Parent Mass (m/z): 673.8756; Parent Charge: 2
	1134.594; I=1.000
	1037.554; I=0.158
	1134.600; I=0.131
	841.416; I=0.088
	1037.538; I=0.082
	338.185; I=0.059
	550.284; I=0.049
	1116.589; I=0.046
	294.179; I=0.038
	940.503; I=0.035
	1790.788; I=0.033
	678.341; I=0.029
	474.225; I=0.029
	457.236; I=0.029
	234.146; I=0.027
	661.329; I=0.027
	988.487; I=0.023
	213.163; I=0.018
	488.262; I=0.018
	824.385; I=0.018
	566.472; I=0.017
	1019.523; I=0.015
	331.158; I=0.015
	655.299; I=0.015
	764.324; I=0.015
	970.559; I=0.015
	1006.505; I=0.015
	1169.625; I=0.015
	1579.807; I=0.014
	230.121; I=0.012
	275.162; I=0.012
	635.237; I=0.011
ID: VLPPVYQSTQSK (99%)
Chemical formula: C61H99N15O19
Calculated monoisotopic mass: 1345.7242 Da
Intensity explained: 69%
Backbone bonds with an ion: 7 of 11
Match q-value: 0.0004
Fragment matches: 213.163 (b2+) | 234.146 (y2+) | 331.158 (y6-NH3++) | 550.284 (y5+) | 661.329 (y6-NH3+) | 678.341 (y6+) | 824.385 (y7-NH3+) | 841.416 (y7+) | 940.503 (y8+) | 1019.523 (y9-H2O+) | 1037.538 (y9+) | 1116.589 (y10-H2O+) | 1134.594 (y10+)

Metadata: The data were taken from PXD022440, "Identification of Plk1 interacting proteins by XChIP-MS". The sample derives from Xenopus laevis. Sample details: material: chromatin immunoprecipitate from sperm nuclei replicated in egg extract; extract: formaldehyde cross-linked chromatin immunoprecipitation, in-gel tryptic digest. Proteolysis: trypsin. Instrument = TripleTOF 4600.